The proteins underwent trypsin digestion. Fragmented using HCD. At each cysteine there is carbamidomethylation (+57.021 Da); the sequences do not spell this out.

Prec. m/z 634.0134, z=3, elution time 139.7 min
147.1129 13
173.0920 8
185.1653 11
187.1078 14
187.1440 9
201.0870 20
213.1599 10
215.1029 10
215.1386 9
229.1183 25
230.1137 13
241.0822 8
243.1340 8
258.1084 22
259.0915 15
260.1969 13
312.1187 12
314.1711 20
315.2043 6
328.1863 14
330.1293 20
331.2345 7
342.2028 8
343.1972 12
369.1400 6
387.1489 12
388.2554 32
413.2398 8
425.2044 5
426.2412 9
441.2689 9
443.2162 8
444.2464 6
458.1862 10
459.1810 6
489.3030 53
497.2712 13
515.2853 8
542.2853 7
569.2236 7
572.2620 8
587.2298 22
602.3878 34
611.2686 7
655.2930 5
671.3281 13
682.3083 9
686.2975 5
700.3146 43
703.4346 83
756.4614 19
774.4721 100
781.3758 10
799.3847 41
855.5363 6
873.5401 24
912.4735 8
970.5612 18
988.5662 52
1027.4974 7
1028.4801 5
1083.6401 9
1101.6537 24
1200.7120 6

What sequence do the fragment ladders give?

The uncharged mass of the precursor at m/z 634.0134 (3+) is 1899.018 Da.

Start at 19.018 (water plus a proton) and follow the y series from the C-terminus:
y1 147.1129: +128.0951 = K
y2 260.1969: +113.0840 = L/I
y3 331.2345: +71.0376 = A
y4 388.2554: +57.0209 = G
y5 489.3030: +101.0476 = T
y6 602.3878: +113.0848 = L/I
y7 703.4346: +101.0468 = T
y8 774.4721: +71.0375 = A
y9 873.5401: +99.0680 = V
y10 988.5662: +115.0261 = D
y11 1101.6537: +113.0875 = L/I
y12 1200.7120: +99.0583 = V
Gap between the last y ion and the whole peptide (MH+): 699.31 = an unassigned stretch

The b ladder begins at 1.007 (a proton) and is read from the N-terminus:
b 258.1084: +257.1011 = a gap that fits A + W, or C(+57.02) + P, or E + Q (order open)
b 387.1489: +129.0405 = E
b 458.1862: +71.0373 = A
b 587.2298: +129.0436 = E
b 700.3146: +113.0848 = L/I
b 799.3847: +99.0701 = V
b 912.4735: +113.0888 = L/I
b 1027.4974: +115.0239 = D

Combined: <257.1011>EAELVLDVATLTGALK. These steps give only the mass of each gap. I and L are not distinguished.

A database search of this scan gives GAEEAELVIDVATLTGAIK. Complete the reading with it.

257.1011: GAE, 257.101 by calculation
Whole peptide: calculated 1899.020 Da, measured 1899.018.

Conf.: confident
Ion assignments: 147.1129 y1 | 260.1969 y2 | 331.2345 y3 | 388.2554 y4 | 489.3030 y5 | 602.3878 y6 | 703.4346 y7 | 774.4721 y8 | 873.5401 y9 | 988.5662 y10 | 1101.6537 y11 | 1200.7120 y12 | 258.1084 b3 | 387.1489 b4 | 458.1862 b5 | 587.2298 b6 | 700.3146 b7 | 799.3847 b8 | 912.4735 b9 | 1027.4974 b10 | 756.4614 y8-H2O | 855.5363 y9-H2O | 970.5612 y10-H2O | 1083.6401 y11-H2O | 369.1400 b4-H2O | 569.2236 b6-H2O | 682.3083 b7-H2O | 781.3758 b8-H2O | 230.1137 a3 | 173.0920 int AT | 185.1653 int LV-CO | 187.1078 int DV-CO | 187.1440 int TL-CO | 201.0870 int AE | 213.1599 int LV | 215.1029 int DV | 215.1386 int TL | 229.1183 int ID | 241.0822 int EE-H2O | 243.1340 int EL | 259.0915 int EE | 312.1187 int AEE-H2O | 314.1711 int AEL | 328.1863 int VID | 330.1293 int AEE | 342.2028 int ELV | 343.1972 int LTGA | 413.2398 int AELV | 441.2689 int LVID | 443.2162 int EAEL